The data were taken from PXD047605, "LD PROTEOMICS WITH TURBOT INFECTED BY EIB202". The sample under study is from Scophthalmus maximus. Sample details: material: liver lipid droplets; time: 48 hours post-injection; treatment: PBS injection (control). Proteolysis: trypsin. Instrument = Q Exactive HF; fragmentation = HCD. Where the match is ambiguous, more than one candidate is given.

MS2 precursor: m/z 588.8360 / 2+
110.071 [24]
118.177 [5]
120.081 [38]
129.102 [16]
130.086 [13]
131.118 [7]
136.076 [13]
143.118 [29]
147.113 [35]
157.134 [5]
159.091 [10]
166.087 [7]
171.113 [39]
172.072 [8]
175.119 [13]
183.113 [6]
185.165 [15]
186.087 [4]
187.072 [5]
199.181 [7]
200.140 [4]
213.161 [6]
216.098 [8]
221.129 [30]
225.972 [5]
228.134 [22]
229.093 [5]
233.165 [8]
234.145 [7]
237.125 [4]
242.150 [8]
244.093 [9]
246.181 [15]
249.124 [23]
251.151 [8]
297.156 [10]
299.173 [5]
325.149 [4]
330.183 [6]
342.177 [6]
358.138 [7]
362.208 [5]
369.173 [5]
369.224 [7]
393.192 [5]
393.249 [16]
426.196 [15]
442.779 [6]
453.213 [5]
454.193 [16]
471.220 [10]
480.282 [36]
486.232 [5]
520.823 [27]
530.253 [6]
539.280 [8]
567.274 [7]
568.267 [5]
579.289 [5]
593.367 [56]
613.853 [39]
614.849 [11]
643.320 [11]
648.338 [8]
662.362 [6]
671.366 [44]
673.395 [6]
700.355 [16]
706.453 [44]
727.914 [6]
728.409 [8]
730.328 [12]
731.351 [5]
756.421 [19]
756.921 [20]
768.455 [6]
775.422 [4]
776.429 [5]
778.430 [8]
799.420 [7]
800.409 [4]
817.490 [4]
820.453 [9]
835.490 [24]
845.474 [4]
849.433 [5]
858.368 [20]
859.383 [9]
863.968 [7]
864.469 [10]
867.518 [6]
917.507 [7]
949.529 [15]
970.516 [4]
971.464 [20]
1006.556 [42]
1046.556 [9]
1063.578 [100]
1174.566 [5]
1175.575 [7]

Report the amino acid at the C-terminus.
K (lysine).

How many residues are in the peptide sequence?
It has 11 residues.

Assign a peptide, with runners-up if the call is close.
LGGNEILSFVK
Certainty: near certain
Also possible: nothing close

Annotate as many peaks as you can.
{"y10": 1063.578, "y5": 593.367, "y6": 706.453, "y9": 1006.556, "b2": 171.113, "imm F": 120.081, "y4": 480.282, "y1": 147.113, "a2": 143.118, "y7": 835.490, "b3": 228.134, "y3": 393.249, "y1-H2O": 129.102, "b5-NH3": 454.193, "y2": 246.181, "y8": 949.529, "y1-NH3": 130.086, "b5": 471.220, "int. NE": 244.093, "y10-NH3": 1046.556, "int. GN": 172.072, "int. NE-CO": 216.098, "int. GGNE": 358.138, "b6-NH3": 567.274, "b4": 342.177, "int. GGN": 229.093, "b5-H2O": 453.213, "b4-NH3": 325.149, "a3": 200.140}